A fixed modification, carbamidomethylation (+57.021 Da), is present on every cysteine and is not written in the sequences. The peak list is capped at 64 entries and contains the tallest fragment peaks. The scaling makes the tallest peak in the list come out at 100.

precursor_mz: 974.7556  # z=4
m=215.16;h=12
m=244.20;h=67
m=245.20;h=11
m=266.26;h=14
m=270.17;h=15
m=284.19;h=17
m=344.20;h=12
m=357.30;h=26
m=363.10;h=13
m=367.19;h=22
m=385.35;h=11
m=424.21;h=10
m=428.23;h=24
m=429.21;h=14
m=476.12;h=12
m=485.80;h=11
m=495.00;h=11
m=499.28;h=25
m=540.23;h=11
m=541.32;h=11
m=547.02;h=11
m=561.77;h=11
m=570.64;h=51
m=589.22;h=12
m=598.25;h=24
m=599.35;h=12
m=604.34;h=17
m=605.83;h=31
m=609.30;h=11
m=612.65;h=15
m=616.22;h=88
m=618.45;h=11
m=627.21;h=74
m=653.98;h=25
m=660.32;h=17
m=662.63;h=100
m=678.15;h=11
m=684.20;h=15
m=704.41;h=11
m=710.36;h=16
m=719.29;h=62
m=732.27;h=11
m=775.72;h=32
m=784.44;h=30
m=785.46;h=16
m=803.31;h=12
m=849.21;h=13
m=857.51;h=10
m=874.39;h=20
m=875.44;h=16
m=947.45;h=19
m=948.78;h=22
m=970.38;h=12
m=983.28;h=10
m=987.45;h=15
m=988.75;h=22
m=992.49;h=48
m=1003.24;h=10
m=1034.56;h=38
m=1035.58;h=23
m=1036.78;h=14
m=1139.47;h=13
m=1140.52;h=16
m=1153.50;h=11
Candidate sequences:
- GIVWCASHNNLALLM[Oxidation]SQAGPSVTIEPVSYWVAALPK [90%]
Elemental formula: C177H275N45O50S2
Mass error: +3.4 ppm
Backbone bonds with an ion: 14 of 35
Protein match: Zinc chaperone YciC (yciC, P94400)
Protein positions: 291-326
Precursor neutral mass: 3894.993 Da
Order taken from the database: G1-V3, W4-C5, A6-N10, M15-V27, W30-V31, P35-K36
Fragment ions: 662.63 is b12^2, 616.22 is b5, 627.21 is b11^2, 244.20 is y2, 719.29 is b13^2, 570.64 is b10^2, 1034.56 is y9, 775.72 is b14^2, 784.44 is y7, 357.30 is y3, 499.28 is y5, 598.25 is b5-H2O or y6, 428.23 is y4, 1035.58 is y9 13C, 947.45 is y8, 785.46 is y7 13C, 270.17 is b3, 1139.47 is b10, 970.38 is p-H2O^4

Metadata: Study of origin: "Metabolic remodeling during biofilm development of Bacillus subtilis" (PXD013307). In terms of species, the sample is from Bacillus subtilis subsp. subtilis NCIB 3610 = ATCC 6051 = DSM 10. The sample: strain: NCIB 3610; material: pellicle biofilm cells; time: 32 h. Digestion of the proteins employed trypsin. Tandem mass spectra were obtained by HCD. Fragment masses are of low resolution, good to about 0.5 m/z.